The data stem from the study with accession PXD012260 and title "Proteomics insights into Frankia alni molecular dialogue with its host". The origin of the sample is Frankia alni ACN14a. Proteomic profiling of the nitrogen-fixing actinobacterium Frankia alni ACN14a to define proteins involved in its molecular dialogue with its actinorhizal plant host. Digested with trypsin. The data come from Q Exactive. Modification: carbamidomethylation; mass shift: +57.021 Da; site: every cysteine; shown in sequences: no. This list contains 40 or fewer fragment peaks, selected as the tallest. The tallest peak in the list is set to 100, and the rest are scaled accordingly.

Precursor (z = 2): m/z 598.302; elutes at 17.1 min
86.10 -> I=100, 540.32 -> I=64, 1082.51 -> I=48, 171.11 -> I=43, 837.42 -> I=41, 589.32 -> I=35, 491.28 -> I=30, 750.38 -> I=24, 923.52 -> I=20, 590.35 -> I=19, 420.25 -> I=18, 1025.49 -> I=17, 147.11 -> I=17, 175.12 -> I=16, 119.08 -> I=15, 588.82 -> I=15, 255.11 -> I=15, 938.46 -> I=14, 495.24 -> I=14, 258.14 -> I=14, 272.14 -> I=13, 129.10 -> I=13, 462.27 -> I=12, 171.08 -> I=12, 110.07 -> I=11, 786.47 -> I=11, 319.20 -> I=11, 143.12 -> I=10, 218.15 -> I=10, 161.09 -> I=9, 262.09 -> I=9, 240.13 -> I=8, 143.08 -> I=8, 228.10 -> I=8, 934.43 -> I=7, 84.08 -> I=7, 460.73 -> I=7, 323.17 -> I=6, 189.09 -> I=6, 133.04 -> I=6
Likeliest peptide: IGSTSCVATTAK [99%]
Modified residues: only the fixed ones
Intensity explained: 63%
Bond coverage: 11 of 11
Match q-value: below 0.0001
Source protein: Hypothetical zinc metalloprotease (FRAAL5773, Q0RDR1)
Location: 140-151
Taxon: Frankia alni
Fragment matches:
86.10 -> I=100 "Imm-L/I", 540.32 -> I=64 "none", 1082.51 -> I=48 "y11", 171.11 -> I=43 "b2", 837.42 -> I=41 "y8", 589.32 -> I=35 "none", 491.28 -> I=30 "y5", 750.38 -> I=24 "y7", 923.52 -> I=20 "none", 590.35 -> I=19 "y6", 420.25 -> I=18 "y4", 1025.49 -> I=17 "y10", 147.11 -> I=17 "y1", 175.12 -> I=16 "none", 119.08 -> I=15 "none", 588.82 -> I=15 "none", 255.11 -> I=15 "none", 938.46 -> I=14 "y9", 495.24 -> I=14 "none", 258.14 -> I=14 "b3", 272.14 -> I=13 "none", 129.10 -> I=13 "y1-H2O", 462.27 -> I=12 "none", 171.08 -> I=12 "internal ST-H2O", 110.07 -> I=11 "none", 786.47 -> I=11 "none", 319.20 -> I=11 "y3", 143.12 -> I=10 "a2", 218.15 -> I=10 "y2", 161.09 -> I=9 "internal ST-CO", 262.09 -> I=9 "none", 240.13 -> I=8 "b3-H2O", 143.08 -> I=8 "none", 228.10 -> I=8 "none", 934.43 -> I=7 "none", 84.08 -> I=7 "Imm-K-NH3", 460.73 -> I=7 "y9-H2O++", 323.17 -> I=6 "none", 189.09 -> I=6 "internal ST", 133.04 -> I=6 "Imm-C(cam)"